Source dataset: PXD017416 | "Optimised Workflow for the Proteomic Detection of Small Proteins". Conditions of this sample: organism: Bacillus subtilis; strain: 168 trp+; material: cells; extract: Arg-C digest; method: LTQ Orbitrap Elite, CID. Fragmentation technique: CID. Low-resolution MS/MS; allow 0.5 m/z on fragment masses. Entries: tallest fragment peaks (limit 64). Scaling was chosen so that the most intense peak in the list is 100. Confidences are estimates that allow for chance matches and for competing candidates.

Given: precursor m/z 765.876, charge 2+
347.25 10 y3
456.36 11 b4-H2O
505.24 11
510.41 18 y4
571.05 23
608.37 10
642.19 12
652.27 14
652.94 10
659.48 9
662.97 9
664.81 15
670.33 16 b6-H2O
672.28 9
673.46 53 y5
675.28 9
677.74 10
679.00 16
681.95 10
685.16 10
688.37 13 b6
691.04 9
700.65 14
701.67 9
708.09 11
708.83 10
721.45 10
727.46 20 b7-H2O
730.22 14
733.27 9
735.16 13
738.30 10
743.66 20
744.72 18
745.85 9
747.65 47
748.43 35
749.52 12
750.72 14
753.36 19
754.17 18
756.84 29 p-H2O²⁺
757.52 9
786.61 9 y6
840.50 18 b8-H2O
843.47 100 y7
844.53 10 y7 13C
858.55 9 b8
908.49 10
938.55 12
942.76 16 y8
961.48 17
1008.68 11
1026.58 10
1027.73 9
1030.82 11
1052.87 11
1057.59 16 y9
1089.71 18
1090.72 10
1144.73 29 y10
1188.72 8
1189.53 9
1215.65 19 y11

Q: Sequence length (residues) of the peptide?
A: Its length is 13 residues.

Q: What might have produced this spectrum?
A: EWASDVGIYYLSK
Confidence: 0.99